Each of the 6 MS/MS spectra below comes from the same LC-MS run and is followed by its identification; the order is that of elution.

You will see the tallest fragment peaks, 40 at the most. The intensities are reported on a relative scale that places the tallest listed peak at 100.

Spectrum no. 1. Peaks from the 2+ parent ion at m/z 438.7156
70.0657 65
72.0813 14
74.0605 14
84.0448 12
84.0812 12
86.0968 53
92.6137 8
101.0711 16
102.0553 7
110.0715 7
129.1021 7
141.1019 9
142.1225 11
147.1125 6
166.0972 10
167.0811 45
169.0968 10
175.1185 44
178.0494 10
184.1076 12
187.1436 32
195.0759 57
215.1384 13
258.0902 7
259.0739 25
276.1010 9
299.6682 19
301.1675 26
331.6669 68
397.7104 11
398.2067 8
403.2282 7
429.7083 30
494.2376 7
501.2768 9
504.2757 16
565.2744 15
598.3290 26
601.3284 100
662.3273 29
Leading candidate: QM(ox)PTIDR (very strong)
Assignments: y1 = 175.12, y3 = 403.23, y4 = 504.28, y5 = 601.33, y5 2+ = 301.17, b2 = 276.10, b2-H2O = 258.09, b2-NH3 = 259.07, a1 = 101.07, precursor-H2O 2+ = 429.71, internal TI-CO = 187.14, internal TI = 215.14, imm(P) = 70.07, imm(T) = 74.06, imm(Q-NH3) = 84.04, imm(L/I) = 86.10

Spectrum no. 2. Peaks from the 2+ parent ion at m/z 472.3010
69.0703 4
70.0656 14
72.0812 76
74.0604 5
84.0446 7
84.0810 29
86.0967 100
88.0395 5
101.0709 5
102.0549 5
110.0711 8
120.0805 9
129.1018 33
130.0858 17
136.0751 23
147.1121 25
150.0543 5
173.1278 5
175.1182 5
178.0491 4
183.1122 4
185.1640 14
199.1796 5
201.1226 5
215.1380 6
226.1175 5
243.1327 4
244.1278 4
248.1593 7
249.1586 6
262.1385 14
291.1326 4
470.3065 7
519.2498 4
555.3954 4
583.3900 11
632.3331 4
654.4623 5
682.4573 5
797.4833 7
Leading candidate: RLSIIVDK (very strong)
Assignments: y1 = 147.11, y2 = 262.14, b4 = 470.31, b5 = 583.39, b6 = 682.46, b7 = 797.48, y1-H2O = 129.10, y1-NH3 = 130.09, y2-H2O = 244.13, a5 = 555.40, a6 = 654.46, internal LS-CO = 173.13, internal LS-H2O = 183.11, internal LS = 201.12, imm(V) = 72.08, imm(K-NH3) = 84.08, imm(L/I) = 86.10, imm(D) = 88.04

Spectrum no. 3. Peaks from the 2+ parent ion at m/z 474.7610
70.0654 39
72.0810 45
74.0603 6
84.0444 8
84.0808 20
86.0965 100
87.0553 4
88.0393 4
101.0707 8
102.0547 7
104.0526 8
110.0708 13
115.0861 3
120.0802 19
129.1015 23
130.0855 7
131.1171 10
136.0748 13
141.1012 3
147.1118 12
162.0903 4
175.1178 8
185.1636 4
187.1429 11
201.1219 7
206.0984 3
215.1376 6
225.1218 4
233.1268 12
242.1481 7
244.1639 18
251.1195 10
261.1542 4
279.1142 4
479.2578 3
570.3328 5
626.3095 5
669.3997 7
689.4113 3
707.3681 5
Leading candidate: LQLDFANK (strong)
Assignments: y1 = 147.11, y2 = 261.15, y4 = 479.26, y6 = 707.37, b2 = 242.15, y1-H2O = 129.10, y1-NH3 = 130.09, b2-NH3 = 225.12, imm(Q-NH3) = 84.04, imm(K-NH3) = 84.08, imm(L/I) = 86.10, imm(N) = 87.06, imm(D) = 88.04, imm(Q) = 101.07, imm(F) = 120.08

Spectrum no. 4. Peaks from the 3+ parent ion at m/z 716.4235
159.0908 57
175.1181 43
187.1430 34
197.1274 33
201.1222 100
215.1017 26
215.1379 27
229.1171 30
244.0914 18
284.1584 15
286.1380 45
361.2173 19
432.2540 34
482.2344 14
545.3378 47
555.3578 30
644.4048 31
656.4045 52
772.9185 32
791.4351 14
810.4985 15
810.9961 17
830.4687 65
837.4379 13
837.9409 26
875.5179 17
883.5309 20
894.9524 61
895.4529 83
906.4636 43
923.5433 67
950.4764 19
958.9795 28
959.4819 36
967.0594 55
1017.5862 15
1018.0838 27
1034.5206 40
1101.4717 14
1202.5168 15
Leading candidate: LTSPEALRPSVINITGPLIR (strong)
Assignments: y1 = 175.12, y5 = 555.36, y6 = 656.40, y8 = 883.53, y15 2+ = 810.50, y17 2+ = 923.54, y18 2+ = 967.06, y19 2+ = 1017.59, b2 = 215.14, b2-H2O = 197.13, b3-H2O = 284.16, a2 = 187.14, internal TSP = 286.14, y15 2+ isotope = 811.00, y19 2+ isotope = 1018.08

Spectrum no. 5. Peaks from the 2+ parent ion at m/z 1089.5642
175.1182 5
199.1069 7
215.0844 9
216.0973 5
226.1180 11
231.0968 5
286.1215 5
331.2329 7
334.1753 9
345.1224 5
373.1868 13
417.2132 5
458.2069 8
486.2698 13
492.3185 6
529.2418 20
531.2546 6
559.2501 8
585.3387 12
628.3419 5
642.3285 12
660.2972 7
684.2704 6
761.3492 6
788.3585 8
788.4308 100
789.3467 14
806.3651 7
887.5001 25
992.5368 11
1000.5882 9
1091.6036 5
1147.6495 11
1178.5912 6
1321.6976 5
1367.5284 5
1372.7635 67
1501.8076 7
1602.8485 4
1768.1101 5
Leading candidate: LGYAGNTEPQFIVPSC(cam)IAIK (strong)
Assignments: y3 = 331.23, y7 = 788.43, y8 = 887.50, y9 = 1000.59, y10 = 1147.65, y12 = 1372.76, y13 = 1501.81, y14 = 1602.85, b3 = 334.18, b8 = 806.37, b6-NH3 = 559.25, b7-NH3 = 660.30, b8-H2O = 788.36, b8-NH3 = 789.35, internal NT = 216.10, internal PQ = 226.12, internal TE = 231.10, internal PSC(cam) = 345.12, internal PQF = 373.19, internal PSC(cam)I = 458.21, internal PQFI = 486.27, internal PSC(cam)IA = 529.24, internal PQFIV = 585.34, internal PSC(cam)IAI = 642.33

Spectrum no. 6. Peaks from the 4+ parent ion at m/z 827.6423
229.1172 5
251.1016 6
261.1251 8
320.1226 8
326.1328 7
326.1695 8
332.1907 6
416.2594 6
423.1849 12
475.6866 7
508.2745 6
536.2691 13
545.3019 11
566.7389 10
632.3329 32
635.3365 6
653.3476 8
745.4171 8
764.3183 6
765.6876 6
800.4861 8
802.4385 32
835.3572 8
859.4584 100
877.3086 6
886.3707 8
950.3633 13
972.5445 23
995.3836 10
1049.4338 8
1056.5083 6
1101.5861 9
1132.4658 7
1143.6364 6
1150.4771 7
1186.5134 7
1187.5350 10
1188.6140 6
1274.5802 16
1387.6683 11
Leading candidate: EVDPLVYNMSHEDPGSVSYSEIGGLSEQIR (strong)
Assignments: y3 = 416.26, y4 = 545.30, y5 = 632.33, y6 = 745.42, y7 = 802.44, y8 = 859.46, y9 = 972.54, y10 = 1101.59, y11 = 1188.61, b2 = 229.12, b6 = 653.35, b3-H2O = 326.13, b4-H2O = 423.18, b5-H2O = 536.27, b6-H2O = 635.34, internal SY = 251.10, internal DPL = 326.17

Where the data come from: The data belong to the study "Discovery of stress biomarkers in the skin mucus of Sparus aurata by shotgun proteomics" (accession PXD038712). Organism: Sparus aurata. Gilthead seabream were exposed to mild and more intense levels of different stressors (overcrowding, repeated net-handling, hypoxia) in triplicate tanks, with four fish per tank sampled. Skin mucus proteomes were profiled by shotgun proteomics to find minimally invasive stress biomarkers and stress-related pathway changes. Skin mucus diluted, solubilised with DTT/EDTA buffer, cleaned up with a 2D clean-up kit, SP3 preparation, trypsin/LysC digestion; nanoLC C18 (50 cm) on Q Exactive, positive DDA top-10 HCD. Sample conditions: material: skin mucus; treatment: hypoxia. Cleaved with trypsin. Source instrument: Q Exactive.